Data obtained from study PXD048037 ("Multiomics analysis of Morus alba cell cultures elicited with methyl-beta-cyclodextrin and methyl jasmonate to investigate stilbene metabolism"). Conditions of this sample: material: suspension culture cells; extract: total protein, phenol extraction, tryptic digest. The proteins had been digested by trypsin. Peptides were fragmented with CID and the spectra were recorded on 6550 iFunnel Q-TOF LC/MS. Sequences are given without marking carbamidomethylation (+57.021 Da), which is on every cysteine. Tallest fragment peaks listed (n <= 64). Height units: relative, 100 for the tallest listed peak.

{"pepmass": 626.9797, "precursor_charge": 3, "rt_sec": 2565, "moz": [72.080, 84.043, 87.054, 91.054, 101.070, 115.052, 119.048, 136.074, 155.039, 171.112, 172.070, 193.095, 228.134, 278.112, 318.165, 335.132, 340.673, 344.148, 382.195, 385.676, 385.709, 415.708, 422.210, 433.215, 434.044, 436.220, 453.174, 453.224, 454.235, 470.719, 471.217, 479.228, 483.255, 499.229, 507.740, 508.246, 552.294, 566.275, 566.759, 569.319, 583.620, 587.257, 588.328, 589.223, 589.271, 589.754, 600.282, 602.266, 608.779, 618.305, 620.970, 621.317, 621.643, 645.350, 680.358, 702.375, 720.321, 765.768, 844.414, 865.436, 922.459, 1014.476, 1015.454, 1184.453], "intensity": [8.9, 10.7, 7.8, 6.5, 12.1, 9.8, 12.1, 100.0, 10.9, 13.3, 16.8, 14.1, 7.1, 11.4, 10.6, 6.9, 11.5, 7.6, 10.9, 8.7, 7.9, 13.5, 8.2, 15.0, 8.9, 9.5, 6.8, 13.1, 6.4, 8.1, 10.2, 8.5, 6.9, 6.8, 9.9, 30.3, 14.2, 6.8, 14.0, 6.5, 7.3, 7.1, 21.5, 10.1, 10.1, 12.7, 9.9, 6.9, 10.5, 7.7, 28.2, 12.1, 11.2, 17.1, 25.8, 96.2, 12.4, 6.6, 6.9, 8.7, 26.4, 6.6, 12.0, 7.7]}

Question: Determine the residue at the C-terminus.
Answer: K (lysine).

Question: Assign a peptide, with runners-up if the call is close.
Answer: {"LMHAVQYNGYGGGAEALK": "high"}

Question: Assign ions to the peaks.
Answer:
imm(Y) 136.074
y8 702.375
p-H2O^3+ 620.970
y10 922.459
b6 680.358
y6 588.328
y7 645.350
internal NG 172.070
y9^2+ 433.215
b5 552.294
internal AV 171.112
b4 453.224
imm(Q) 101.070
b6^2+ 340.673
internal YN 278.112
b3 382.195
imm(E-H2O) 84.043
b11-H2O^2+ 608.779
b10^2+ 589.271
b9^2+ 507.740
y12^2+ 600.282
imm(V) 72.080
y9 865.436
b8^2+ 479.228
b7^2+ 422.210
b8-NH3^2+ 470.719
imm(N) 87.054
internal VQ 228.134
internal YNG 335.132
b9-NH3^2+ 499.229
b9 1014.476

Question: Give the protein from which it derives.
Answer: Putative quinone-oxidoreductase-like protein (L484_015814, W9RLQ1, Morus notabilis), residues 10 to 27.

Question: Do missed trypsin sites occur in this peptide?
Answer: There are none.